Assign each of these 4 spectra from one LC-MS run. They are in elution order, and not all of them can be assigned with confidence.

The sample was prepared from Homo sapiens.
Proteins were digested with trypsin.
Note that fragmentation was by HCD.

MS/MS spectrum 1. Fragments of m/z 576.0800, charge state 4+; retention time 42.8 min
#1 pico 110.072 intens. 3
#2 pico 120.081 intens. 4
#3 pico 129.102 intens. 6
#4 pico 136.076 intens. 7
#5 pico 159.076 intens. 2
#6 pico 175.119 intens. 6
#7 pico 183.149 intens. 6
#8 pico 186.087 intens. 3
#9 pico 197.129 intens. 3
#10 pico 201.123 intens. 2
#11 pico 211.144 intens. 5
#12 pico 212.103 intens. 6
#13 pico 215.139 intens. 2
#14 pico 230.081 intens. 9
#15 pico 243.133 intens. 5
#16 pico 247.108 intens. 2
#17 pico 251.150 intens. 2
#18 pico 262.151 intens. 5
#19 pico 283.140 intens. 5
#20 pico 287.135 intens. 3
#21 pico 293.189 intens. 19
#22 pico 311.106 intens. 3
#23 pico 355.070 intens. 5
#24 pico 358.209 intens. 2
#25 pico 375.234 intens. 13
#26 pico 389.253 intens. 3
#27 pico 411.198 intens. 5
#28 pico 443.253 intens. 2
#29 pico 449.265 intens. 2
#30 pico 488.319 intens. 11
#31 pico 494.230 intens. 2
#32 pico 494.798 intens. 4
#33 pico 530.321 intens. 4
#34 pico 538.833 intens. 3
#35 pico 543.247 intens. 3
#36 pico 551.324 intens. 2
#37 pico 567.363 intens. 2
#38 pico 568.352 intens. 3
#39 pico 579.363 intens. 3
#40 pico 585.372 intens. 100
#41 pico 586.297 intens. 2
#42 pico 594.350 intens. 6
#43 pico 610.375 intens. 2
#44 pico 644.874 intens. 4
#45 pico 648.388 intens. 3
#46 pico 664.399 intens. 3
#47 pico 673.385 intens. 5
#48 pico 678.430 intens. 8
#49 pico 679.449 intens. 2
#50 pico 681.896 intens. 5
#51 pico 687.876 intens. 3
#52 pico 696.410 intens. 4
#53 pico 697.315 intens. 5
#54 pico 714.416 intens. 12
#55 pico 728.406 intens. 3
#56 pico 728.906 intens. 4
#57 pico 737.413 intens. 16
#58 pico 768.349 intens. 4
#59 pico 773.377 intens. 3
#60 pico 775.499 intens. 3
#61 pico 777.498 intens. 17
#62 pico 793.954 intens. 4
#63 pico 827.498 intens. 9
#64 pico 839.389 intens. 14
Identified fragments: 110.07: H immonium; 159.08: internal TG; 175.12: y1; 183.15: internal PL-CO; 186.09: internal NA; 197.13: internal VP; 201.12: b2; 211.14: internal PL; 212.10: internal PN; 215.14: internal LE-CO; 243.13: internal LE; 251.15: internal HL; 262.15: y2; 283.14: internal PNA; 287.14: internal QTG; 293.19: y5^2+; 358.21: y3-NH3; 375.23: y3; 389.25: b7^2+; 411.20: internal PNAQ; 488.32: y4; 494.80: b9^2+; 530.32: b10^2+; 567.36: y5-H2O; 579.36: b5; 585.37: y5; 594.35: b11^2+; 644.87: b12^2+; 673.39: b13^2+; 678.43: b6; 696.41: y6-H2O; 714.42: y6; 728.41: b14-H2O^2+; 728.91: b14-NH3^2+; 737.41: b14^2+; 777.50: b7; 793.95: b15^2+; 827.50: y7
Proposed peptide: LSKHLVVPNAQTGQLEPLLSR isolated at M+1 [90%]
Chemical formula: C102H174N30O30
Residues whose order the peaks leave open: L1-S2, K3-L5, P8-N9

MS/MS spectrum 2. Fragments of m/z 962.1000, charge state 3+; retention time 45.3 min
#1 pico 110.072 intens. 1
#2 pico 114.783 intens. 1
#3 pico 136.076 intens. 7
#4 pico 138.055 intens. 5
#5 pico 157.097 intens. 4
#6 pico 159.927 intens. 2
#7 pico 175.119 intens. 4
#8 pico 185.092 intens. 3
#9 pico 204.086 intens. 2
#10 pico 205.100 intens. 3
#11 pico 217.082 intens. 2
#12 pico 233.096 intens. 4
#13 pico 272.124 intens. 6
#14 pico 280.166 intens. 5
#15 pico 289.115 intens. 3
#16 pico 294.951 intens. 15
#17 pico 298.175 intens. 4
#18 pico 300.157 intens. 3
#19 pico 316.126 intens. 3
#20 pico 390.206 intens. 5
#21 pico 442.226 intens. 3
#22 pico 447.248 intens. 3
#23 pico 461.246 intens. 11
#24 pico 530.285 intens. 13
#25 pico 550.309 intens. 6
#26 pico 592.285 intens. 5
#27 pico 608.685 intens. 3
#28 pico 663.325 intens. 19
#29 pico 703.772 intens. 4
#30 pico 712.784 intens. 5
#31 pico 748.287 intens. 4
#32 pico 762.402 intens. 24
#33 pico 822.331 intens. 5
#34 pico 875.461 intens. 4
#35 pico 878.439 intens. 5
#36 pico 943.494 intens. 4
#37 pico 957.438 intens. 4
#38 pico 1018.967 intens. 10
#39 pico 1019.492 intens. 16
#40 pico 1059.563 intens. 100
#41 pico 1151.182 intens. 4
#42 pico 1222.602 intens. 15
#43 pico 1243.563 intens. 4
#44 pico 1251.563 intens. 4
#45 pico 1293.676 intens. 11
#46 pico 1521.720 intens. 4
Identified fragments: 110.07: H immonium; 136.08: Y immonium; 157.10: internal PS-CO; 175.12: y1; 185.09: internal PS; 205.10: a2; 233.10: b2; 280.17: internal PSL-H2O; 289.12: internal NSS; 298.18: internal PSL; 316.13: internal NNS; 390.21: y3; 461.25: y4; 530.29: y10^2+; 592.29: y5; 663.33: y6; 748.29: b7; 762.40: y7; 822.33: b16-H2O^2+; 875.46: y8; 1059.56: y10; 1222.60: y11; 1293.68: y12
Proposed peptide: TMNNSAENHTANSSMAYPSLVAMASQR isolated at M+1 [80%] or anything else [20%]

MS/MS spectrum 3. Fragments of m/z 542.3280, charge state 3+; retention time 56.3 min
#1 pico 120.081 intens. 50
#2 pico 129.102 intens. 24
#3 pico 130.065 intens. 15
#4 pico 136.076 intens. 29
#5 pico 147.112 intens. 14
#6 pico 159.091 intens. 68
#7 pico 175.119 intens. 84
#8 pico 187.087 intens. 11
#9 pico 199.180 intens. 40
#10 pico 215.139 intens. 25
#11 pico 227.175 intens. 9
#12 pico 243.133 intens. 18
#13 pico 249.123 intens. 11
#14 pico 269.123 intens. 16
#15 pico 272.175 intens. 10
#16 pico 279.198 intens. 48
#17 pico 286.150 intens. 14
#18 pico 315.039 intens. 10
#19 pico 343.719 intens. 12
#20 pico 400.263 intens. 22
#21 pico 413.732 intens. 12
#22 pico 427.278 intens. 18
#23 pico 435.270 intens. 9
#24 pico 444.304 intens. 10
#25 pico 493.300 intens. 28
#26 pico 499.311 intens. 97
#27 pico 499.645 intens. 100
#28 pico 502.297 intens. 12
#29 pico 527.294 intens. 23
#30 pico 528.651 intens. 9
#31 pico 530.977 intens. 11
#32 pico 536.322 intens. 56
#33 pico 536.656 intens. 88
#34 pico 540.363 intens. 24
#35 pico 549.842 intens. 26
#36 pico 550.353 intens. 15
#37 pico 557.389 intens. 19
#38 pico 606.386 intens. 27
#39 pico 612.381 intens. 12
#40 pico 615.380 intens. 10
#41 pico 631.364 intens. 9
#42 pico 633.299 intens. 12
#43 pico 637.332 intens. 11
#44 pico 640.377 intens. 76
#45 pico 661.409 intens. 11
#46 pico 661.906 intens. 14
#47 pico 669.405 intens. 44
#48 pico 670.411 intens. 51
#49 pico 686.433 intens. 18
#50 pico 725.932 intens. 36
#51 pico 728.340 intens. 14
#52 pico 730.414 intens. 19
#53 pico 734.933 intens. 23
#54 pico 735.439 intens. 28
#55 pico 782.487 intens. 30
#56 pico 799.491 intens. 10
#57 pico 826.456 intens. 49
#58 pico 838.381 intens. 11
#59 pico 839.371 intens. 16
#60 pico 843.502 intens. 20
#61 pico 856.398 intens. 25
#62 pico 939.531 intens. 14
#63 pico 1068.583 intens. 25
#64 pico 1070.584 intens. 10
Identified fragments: 159.09: W immonium; 175.12: y1; 199.18: internal LL-CO; 215.14: internal LE-CO; 227.18: internal LL; 243.13: internal LE; 269.12: b2-NH3; 279.20: y4^2+; 286.15: b2; 343.72: y5^2+; 400.26: y6^2+; 413.73: b6^2+; 427.28: y3-NH3; 444.30: y3; 493.30: y7^2+; 499.31: y11^3+; 499.65: y11^3+ iso1; 527.29: b4; 536.32: precursor-H2O^3+; 536.66: precursor-NH3^3+; 540.36: y4-NH3; 549.84: y8^2+; 557.39: y4; 606.39: y9^2+; 612.38: a5; 640.38: b5; 661.41: y10-H2O^2+; 661.91: y10-NH3^2+; 669.41: y5-NH3; 670.41: y10^2+; 686.43: y5; 725.93: b11^2+; 782.49: y6-NH3; 826.46: b6; 1068.58: b8
Proposed peptide: ERQLLWLELLRR [99%]
Chemical formula: C74H125N23O18
Residues whose order the peaks leave open: L10-R11

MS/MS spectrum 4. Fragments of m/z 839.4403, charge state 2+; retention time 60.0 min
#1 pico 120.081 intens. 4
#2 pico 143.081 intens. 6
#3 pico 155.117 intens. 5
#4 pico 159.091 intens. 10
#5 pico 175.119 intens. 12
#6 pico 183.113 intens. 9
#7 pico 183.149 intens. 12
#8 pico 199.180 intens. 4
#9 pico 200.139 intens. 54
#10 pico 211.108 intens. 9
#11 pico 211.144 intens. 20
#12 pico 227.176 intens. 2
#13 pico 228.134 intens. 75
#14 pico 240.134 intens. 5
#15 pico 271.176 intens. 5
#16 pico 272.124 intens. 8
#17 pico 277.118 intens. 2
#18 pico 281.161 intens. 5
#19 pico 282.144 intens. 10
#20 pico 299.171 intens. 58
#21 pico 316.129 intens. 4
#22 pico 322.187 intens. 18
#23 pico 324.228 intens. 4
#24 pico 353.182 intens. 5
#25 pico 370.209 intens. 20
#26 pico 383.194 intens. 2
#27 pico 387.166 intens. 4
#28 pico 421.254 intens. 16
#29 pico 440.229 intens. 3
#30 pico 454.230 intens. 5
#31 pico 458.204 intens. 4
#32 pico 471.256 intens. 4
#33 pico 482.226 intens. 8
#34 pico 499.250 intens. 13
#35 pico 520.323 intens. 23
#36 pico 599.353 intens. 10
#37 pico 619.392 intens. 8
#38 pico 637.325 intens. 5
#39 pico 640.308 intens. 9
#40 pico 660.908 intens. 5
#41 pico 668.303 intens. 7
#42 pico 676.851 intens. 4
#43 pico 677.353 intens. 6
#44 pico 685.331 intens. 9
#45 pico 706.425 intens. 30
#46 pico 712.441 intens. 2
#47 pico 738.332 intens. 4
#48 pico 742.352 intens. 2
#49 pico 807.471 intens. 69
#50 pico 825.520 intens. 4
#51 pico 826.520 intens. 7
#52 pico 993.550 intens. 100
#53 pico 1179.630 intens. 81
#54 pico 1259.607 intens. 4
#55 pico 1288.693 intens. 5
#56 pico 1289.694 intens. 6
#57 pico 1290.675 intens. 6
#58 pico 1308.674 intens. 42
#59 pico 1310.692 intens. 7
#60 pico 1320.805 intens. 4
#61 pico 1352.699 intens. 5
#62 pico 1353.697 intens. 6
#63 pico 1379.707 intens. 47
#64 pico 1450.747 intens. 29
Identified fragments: 120.08: F immonium; 143.08: internal AA; 159.09: W immonium; 175.12: y1; 200.14: a2; 211.11: b2-NH3; 228.13: b2; 271.18: a3; 272.12: internal AAE; 281.16: b3-H2O; 282.14: b3-NH3; 299.17: b3; 316.13: internal EW; 322.19: y2; 353.18: b4-NH3; 370.21: b4; 387.17: internal AEW; 421.25: y3; 458.20: internal AAEW; 471.26: a5; 482.23: b5-NH3; 499.25: b5; 520.32: y4; 619.39: y5; 668.30: b6-NH3; 685.33: b6; 706.43: y6; 807.47: y7; 993.55: y8; 1179.63: y9; 1308.67: y10; 1379.71: y11; 1450.75: y12
Proposed peptide: NLAAEWWTSVVVFR [99%]
Chemical formula: C80H116N20O20
Residues whose order the peaks leave open: N1-L2